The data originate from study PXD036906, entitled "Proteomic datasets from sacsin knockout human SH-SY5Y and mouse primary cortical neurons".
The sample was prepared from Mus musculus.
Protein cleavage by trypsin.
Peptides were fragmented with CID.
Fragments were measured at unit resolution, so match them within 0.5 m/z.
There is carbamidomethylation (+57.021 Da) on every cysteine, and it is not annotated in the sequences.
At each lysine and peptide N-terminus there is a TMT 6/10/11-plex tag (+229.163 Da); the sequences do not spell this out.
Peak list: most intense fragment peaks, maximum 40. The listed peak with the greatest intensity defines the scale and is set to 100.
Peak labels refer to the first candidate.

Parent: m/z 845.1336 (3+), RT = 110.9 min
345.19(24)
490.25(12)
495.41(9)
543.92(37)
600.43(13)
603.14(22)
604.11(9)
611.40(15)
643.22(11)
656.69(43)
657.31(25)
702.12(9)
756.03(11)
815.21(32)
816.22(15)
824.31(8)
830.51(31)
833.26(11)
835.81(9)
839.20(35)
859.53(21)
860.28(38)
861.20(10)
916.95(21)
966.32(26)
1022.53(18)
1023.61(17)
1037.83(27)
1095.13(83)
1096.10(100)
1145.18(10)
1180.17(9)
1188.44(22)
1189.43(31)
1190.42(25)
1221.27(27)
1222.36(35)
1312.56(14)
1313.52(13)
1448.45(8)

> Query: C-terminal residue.
Arginine, written R.

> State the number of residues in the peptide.
A total of 20 residues.

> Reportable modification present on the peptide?
No, none.

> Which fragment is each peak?
345.19  y3
490.25  b2
543.92  b7^2+
600.43  b8^2+
603.14  b3
604.11  b3 13C
611.40  y11^2+
656.69  b9^2+
702.12  y6
756.03  b11^2+
815.21  b5
816.22  b5 13C
839.20  prec-18^3+
860.28  y15^2+
966.32  y8
1022.53  y18^2+
1037.83  b16^2+
1095.13  b17^2+
1096.10  y19^2+
1180.17  b19^2+
1221.27  y11
1312.56  b9
1313.52  b9 13C

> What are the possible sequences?
LFIPDRDLIPTGTYIEDVAR
Confidence: 99%
Also possible: -